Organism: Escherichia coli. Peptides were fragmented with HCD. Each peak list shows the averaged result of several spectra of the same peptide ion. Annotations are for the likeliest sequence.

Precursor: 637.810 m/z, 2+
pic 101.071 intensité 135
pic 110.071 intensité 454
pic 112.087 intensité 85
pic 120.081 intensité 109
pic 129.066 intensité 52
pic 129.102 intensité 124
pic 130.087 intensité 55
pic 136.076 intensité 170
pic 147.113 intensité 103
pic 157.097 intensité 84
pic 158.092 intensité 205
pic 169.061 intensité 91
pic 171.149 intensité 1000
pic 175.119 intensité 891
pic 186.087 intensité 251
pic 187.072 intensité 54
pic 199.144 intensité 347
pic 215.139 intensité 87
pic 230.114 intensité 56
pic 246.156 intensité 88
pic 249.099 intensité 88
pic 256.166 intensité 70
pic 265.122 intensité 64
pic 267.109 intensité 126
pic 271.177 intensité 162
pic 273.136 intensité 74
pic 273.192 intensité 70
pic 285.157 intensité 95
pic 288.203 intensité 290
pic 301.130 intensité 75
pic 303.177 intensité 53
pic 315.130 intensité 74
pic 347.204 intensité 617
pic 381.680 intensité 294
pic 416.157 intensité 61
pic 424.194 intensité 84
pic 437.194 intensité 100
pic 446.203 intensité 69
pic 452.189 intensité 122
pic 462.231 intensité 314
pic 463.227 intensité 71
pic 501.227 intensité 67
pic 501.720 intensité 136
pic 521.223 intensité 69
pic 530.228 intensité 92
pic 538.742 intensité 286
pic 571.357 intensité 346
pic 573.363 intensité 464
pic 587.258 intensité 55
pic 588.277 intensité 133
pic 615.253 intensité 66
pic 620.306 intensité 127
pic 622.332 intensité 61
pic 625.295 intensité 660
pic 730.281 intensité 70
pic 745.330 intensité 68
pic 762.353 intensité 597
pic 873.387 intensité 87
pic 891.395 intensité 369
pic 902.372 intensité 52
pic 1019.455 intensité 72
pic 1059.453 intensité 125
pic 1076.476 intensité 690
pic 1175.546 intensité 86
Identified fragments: 101.07 [Imm-Q] | 110.07 [Imm-H] | 112.09 [Imm-R-NH3] | 129.10 [internal VG-CO] | 136.08 [Imm-Y] | 157.10 [internal VG] | 158.09 [y1-NH3] | 171.15 [a2] | 175.12 [y1] | 186.09 [internal GQ] | 199.14 [b2] | 246.16 [y2] | 249.10 [internal EH-H2O] | 256.17 [b3] | 267.11 [internal EH] | 273.14 [internal HY-CO] | 285.16 [internal VGQ] | 301.13 [internal HY] | 315.13 [internal GQE] | 347.20 [y3] | 381.68 [y6²⁺] | 416.16 [internal HYD] | 437.19 [y7-H2O²⁺] | 446.20 [y7²⁺] | 452.19 [internal GQEH] | 462.23 [y4] | 463.23 [y4+i] | 501.23 [y8-H2O²⁺] | 501.72 [y8-NH3²⁺] | 530.23 [y9-NH3²⁺] | 538.74 [y9²⁺] | 588.28 [y10²⁺] | 625.30 [y5] | 745.33 [y6-NH3] | 762.35 [y6] | 873.39 [y7-H2O] | 891.40 [y7] | 1019.46 [y8] | 1059.45 [y9-NH3] | 1076.48 [y9] | 1175.55 [y10]
Top candidate: VVGQEHYDTAR [99%]
Modified residues: none
Calculated monoisotopic mass: 1273.6051 Da
Taxon: Escherichia coli
Residues the ladder does not order: none